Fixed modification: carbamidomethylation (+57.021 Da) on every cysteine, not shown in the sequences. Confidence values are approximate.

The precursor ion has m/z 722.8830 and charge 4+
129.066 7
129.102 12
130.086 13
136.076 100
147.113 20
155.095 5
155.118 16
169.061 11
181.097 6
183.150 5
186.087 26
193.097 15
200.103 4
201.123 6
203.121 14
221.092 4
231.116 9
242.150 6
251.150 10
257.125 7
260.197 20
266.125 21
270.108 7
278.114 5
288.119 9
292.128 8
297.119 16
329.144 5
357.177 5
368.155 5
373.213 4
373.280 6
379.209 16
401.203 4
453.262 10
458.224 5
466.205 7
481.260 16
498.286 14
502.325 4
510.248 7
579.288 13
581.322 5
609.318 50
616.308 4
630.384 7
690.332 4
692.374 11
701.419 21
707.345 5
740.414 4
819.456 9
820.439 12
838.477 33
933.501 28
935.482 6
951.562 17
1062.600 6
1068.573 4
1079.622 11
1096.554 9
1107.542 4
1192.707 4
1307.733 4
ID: VMIHQPLGGYQGQATDIQIHAQEILK
Confidence: confident, 99%
Modifications: none
Formula: C128H206N36O38S
Explained intensity: 80%
Backbone bonds with an ion: 18 of 25
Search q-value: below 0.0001
Organism: Proteus mirabilis
Annotation: y1 147.113 | y2 260.197 | y3 373.280 | y4 502.325 | y5 630.384 | y6 701.419 | y7 838.477 | y8 951.562 | y9 1079.622 | y10 1192.707 | y11 1307.733 | y13^2 740.414 | b2 231.116 | b4 481.260 | b5 609.318 | b7 819.456 | b9 933.501 | b10 1096.554 | y1-H2O 129.102 | y1-NH3 130.086 | y9-NH3 1062.600 | a2 203.121 | a4 453.262 | a5 581.322 | a10 1068.573 | QG internal 186.087 | GY-CO internal 193.097 | QA internal 200.103 | GY internal 221.092 | IQ internal 242.150 | IH internal 251.150 | GQA internal 257.125 | HQ internal 266.125 | ATD-H2O internal 270.108 | GGY internal 278.114 | ATD internal 288.119 | YQ internal 292.128 | AQE internal 329.144 | DIQ internal 357.177 | IHQ internal 379.209 | ATDI internal 401.203 | TDIQ internal 458.224 | HAQE internal 466.205 | MIHQ internal 510.248 | PLGGYQ internal 616.308 | Y immonium 136.076

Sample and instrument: The study's record names Candida albicans and Proteus mirabilis HI4320. The sample: strain: HI4320; medium: KBM cell culture medium; treatment: none (unconditioned medium); time: 5 h. Enzyme: trypsin. Instrument = Q Exactive HF.